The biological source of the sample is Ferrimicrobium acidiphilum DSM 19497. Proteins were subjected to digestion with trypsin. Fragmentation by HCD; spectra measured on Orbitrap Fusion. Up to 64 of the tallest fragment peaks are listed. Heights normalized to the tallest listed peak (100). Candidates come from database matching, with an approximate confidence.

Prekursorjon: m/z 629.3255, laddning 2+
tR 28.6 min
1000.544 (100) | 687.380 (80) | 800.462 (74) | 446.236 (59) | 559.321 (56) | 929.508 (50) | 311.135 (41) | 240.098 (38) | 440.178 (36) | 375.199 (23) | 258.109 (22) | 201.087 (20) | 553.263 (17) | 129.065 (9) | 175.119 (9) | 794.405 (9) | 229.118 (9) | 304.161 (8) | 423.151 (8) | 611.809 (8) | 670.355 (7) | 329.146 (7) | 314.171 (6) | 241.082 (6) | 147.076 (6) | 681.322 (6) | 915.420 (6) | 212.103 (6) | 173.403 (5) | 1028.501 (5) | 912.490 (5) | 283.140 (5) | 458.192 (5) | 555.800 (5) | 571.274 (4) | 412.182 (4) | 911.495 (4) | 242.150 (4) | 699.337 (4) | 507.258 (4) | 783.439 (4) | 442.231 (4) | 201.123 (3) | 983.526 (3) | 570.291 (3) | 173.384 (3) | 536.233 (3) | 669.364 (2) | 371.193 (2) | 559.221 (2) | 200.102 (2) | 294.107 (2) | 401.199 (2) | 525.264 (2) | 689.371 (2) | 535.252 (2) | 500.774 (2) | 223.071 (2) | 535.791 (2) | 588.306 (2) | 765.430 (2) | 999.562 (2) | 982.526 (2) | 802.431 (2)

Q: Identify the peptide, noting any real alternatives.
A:
1. EQAQ(+0.98)LQIAAER [very strong, 99%]

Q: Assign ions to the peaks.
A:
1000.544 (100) [y9] | 687.380 (80) [y6] | 800.462 (74) [y7] | 446.236 (59) [y4] | 559.321 (56) [y5] | 929.508 (50) [y8] | 311.135 (41) [b3-H2O] | 240.098 (38) [b2-H2O] | 440.178 (36) [b4-H2O] | 375.199 (23) [y3] | 258.109 (22) [b2] | 201.087 (20) [int(AQ(+0.98))] | 553.263 (17) [b5-H2O] | 129.065 (9) [n/a] | 175.119 (9) [y1] | 794.405 (9) [b7-H2O] | 229.118 (9) [n/a] | 304.161 (8) [y2] | 423.151 (8) [n/a] | 611.809 (8) [n/a] | 670.355 (7) [y6-NH3] | 329.146 (7) [b3] | 314.171 (6) [int(AQ(+0.98)L)] | 241.082 (6) [b2-NH3] | 147.076 (6) [n/a] | 681.322 (6) [b6-H2O] | 915.420 (6) [n/a] | 212.103 (6) [n/a] | 173.403 (5) [n/a] | 1028.501 (5) [n/a] | 912.490 (5) [n/a] | 283.140 (5) [n/a] | 458.192 (5) [b4] | 555.800 (5) [y10-H2O++] | 571.274 (4) [b5] | 412.182 (4) [n/a] | 911.495 (4) [y8-H2O] | 242.150 (4) [int(LQ)] | 699.337 (4) [b6] | 507.258 (4) [n/a] | 783.439 (4) [y7-NH3] | 442.231 (4) [int(QAQ(+0.98)L)] | 201.123 (3) [n/a] | 983.526 (3) [y9-NH3] | 570.291 (3) [n/a] | 173.384 (3) [n/a] | 536.233 (3) [n/a] | 669.364 (2) [y6-H2O] | 371.193 (2) [int(Q(+0.98)LQ)] | 559.221 (2) [n/a] | 200.102 (2) [int(QA)] | 294.107 (2) [n/a] | 401.199 (2) [n/a] | 525.264 (2) [n/a] | 689.371 (2) [n/a] | 535.252 (2) [n/a] | 500.774 (2) [y9++] | 223.071 (2) [n/a] | 535.791 (2) [n/a] | 588.306 (2) [n/a] | 765.430 (2) [n/a] | 999.562 (2) [n/a] | 982.526 (2) [y9-H2O] | 802.431 (2) [n/a]

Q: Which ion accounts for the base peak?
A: What appears at m/z 1000.544 is y9, namely the last 9 residues (AQLQIAAER), charge 1+.